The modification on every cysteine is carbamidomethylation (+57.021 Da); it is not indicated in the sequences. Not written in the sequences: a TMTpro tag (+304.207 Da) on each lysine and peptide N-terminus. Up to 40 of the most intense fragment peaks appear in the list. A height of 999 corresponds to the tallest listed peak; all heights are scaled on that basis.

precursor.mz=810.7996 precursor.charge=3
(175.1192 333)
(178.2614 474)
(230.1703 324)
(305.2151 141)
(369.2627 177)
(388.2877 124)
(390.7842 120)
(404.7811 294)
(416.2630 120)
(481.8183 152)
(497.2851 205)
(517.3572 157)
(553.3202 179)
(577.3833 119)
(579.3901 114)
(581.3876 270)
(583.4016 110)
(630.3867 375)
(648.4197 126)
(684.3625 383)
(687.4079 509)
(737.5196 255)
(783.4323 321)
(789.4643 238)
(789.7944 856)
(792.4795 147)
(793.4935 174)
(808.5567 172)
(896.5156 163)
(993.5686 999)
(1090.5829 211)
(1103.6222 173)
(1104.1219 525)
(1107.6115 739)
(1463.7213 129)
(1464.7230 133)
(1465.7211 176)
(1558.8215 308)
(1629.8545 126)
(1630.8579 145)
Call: KAPGVM(+15.99)DNPLVMHQLR
Est. probability: 90%
Runners-up: none in contention
Modified residues: oxidation on M6
Chemical formula: C94[13C]14H182N26[15N]4O28S2
Theoretical neutral mass: 2429.3532 Da
Precursor error: +9.8 ppm
Intensity explained: 52%
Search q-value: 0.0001
Protein: Myosin-6 (Myh6, Q02566)
Species: Mus musculus
Explained peaks:
175.1192	y1
305.2151	intact tag
369.2627	b1^2+
404.7811	b2^2+
416.2630	y3
481.8183	b4^2+
497.2851	y8^2+
553.3202	y4
684.3625	y5
737.5196	b1
783.4323	y6
789.4643	parent-64^3+
808.5567	b2
896.5156	y7
993.5686	y8
1090.5829	y9-17
1107.6115	y9
1558.8215	y14-64
1629.8545	y15-64
1630.8579	y15-64 iso1

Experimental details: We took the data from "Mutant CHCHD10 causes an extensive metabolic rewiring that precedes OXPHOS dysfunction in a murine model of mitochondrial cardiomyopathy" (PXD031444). Organism: Mus musculus. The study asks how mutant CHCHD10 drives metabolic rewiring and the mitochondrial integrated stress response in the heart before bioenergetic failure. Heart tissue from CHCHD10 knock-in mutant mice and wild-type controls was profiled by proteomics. Protein cleavage by trypsin. Mass spectrometer Orbitrap Fusion Lumos, fragmentation HCD.